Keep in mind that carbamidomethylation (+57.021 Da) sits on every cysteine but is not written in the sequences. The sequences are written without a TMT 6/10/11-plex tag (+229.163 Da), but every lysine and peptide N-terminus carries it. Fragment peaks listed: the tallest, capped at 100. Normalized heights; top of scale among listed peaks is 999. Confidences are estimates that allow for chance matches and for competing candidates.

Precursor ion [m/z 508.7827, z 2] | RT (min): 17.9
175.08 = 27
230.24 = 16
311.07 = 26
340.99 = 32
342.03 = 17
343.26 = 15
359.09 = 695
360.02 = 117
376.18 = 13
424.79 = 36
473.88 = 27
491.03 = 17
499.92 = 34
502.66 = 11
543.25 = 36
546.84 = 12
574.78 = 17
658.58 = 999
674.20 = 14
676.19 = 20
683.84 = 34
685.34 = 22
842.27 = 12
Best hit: IAEDPSR - probable, 90%
Molecular formula: C40[13C]4H74N11[15N]O15; Calculated monoisotopic mass: 1015.5501 Da; Share of listed intensity explained: 86%; Bond coverage: 3 of 6; Observed mass: 1015.551 Da
Identified fragments:
175.08 → y1
340.99 → y3-H2O
359.09 → y3
360.02 → y3 iso1
499.92 → prec-H2O²⁺
543.25 → b3
658.58 → b4

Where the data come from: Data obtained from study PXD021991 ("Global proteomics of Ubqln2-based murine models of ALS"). The study covers Homo sapiens and Mus musculus. Sample conditions: material: hippocampus; tmt channels: Ubqln2 knockout and wild type littermates mixed; method: TMT10-plex SPS-MS3, Orbitrap Fusion; fraction: 8. Protease: trypsin. Fragmentation: CID. Fragment tolerance: 0.5 m/z.